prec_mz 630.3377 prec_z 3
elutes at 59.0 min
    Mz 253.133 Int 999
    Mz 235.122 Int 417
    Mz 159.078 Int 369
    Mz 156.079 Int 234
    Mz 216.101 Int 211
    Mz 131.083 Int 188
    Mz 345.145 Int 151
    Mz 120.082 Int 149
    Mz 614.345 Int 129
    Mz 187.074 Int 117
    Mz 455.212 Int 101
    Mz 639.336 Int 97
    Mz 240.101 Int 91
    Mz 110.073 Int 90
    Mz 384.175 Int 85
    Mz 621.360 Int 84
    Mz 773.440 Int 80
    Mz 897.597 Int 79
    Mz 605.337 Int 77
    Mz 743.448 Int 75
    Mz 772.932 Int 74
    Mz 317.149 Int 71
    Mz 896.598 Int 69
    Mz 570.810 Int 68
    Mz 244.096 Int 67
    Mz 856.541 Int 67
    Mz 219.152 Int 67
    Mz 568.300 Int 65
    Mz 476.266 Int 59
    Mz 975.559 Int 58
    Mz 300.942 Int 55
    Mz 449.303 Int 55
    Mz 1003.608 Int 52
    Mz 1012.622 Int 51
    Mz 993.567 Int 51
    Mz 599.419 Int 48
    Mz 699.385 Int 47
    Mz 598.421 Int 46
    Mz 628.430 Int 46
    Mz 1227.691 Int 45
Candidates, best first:
* TGGEFGLPHGLAIAIAMPH, 99%
Modifications: none
Error: +13.1 ppm
Cleavages seen: 11 of 18
From protein: Aldehyde-alcohol dehydrogenase (adhE, A0AB35G039)
Order not shown by the fragments: T1-G2, F5-L7, P8-H9, G10-I13
What each peak is: 110.073 is immonium H | 120.082 is immonium F | 131.083 is a2 | 156.079 is y1 | 159.078 is b2 | 187.074 is int GE | 216.101 is b3 | 235.122 is y2-H2O | 244.096 is int GGE | 253.133 is y2 | 317.149 is a4 | 345.145 is b4 | 384.175 is y3 | 455.212 is y4 | 476.266 is int PHGLA | 568.300 is y5 | 614.345 is y12(2+) | 639.336 is y6 | 772.932 is y15(2+) | 773.440 is y15(2+) iso1 | 993.567 is y10 | 1227.691 is y12

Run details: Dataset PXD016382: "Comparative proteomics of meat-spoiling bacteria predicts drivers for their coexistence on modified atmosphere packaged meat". Sample details: material: bacterial cells; medium: meat simulation medium; time: exponential growth phase. The proteins had been digested by trypsin. Setup: Q Exactive HF-X, HCD.